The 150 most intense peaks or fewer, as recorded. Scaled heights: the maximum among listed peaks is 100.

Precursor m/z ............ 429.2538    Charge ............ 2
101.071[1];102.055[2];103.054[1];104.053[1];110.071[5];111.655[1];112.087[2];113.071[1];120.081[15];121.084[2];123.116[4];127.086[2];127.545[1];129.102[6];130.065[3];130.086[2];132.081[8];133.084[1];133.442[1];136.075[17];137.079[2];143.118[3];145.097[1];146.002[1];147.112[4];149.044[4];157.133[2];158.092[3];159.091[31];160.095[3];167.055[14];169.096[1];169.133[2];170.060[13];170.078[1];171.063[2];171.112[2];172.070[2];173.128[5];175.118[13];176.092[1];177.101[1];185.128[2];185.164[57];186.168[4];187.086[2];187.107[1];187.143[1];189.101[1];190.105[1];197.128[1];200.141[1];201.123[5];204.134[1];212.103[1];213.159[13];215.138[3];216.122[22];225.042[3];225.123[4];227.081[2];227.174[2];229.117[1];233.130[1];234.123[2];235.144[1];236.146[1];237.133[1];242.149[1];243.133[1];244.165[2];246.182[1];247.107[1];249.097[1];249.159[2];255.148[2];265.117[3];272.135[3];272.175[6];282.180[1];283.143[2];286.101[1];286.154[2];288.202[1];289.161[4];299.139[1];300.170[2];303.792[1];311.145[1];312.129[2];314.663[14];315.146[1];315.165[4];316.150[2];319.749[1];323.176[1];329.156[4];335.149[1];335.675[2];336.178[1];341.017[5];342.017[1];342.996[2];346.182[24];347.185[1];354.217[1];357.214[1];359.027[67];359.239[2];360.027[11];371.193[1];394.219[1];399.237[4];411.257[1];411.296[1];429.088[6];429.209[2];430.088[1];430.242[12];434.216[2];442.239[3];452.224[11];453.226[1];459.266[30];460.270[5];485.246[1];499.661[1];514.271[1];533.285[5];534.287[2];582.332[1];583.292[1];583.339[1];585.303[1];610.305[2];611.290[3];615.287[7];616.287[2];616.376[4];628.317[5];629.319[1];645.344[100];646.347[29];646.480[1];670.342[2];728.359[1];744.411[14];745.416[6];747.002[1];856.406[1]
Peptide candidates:
1) IVWLGNR | high
PTMs: none; Calculated monoisotopic mass: 856.4919 Da; Precursor error: +1.3 ppm; Explained intensity: 51%; Bond coverage: 6 of 6; Measured neutral mass: 856.493 Da; Residues whose order the peaks leave open: none
Assigned peaks:
ion	m/z
y1	175.118
y2	289.161
y3	346.182
y4	459.266
y5	645.344
y5++	323.176
y6	744.411
b2	213.159
b3	399.237
y1-NH3	158.092
y2-NH3	272.135
y3-NH3	329.156
y4-NH3	442.239
y5-NH3	628.317
y5-NH3++	314.663
a2	185.164
int LG-CO	143.118
int LG	171.112
int GN	172.070
int WL-CO	272.175
int VW	286.154
int WL	300.170
imm R-NH3	112.087
imm W	159.091
imm W M+1	160.095
a2 M+1	186.168
y5-NH3++ M+1	315.165
y3 M+1	347.185
y4 M+1	460.270
y5-NH3 M+1	629.319
y5 M+1	646.347
y6 M+1	745.416

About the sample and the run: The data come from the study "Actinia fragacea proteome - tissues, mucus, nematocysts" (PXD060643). Biological source: Actinia fragacea. Conditions of this sample: material: nematocysts; extract: SDT buffer protein extract, trypsin digest. The digest was prepared with trypsin. Mass spectrometer: Q Exactive HF.